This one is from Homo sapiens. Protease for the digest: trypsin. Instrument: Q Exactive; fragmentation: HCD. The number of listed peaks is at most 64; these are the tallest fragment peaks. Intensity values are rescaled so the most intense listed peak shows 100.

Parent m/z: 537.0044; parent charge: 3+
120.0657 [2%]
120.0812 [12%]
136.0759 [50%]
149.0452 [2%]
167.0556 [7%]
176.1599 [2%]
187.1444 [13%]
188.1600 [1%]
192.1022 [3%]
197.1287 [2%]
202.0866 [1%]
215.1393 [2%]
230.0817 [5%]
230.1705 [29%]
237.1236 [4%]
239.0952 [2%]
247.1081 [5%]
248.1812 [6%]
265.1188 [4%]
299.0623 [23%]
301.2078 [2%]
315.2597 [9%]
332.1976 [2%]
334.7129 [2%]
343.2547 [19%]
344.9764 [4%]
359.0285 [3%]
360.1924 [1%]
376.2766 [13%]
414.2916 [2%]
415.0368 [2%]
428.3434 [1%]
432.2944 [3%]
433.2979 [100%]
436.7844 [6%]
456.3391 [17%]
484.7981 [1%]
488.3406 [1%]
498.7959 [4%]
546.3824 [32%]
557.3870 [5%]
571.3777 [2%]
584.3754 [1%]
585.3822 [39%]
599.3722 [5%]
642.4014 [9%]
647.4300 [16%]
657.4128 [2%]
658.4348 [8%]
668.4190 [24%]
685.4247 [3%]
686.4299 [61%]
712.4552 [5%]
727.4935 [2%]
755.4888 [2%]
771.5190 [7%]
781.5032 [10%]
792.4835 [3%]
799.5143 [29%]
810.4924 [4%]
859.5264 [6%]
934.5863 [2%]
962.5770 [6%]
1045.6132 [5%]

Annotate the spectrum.
376.2766,y_1 +K[TMT6plex]
433.2979,y_2 +G
546.3824,y_3 +L
647.4300,y_4 +T
810.4924,y_5 +Y
343.2547,b_1 +[TMT6plex]-I
456.3391,b_2 +L
585.3822,b_3 +E
686.4299,b_4 +T
799.5143,b_5 +L
962.5770,b_6 +Y
792.4835,y_5-H2O
668.4190,b_4-H2O
781.5032,b_5-H2O
1045.6132,b_7-H2O
315.2597,a_1
428.3434,a_2
557.3870,a_3
658.4348,a_4
771.5190,a_5
934.5863,a_6
187.1444,internal TL-CO
197.1287,internal TL-H2O
215.1393,internal TL
237.1236,internal YT-CO
247.1081,internal YT-H2O
265.1188,internal YT
136.0759,immonium Y
230.1705,intact tag

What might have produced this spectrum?
- [TMT6plex]-ILETLYTLGK[TMT6plex], probability 0.99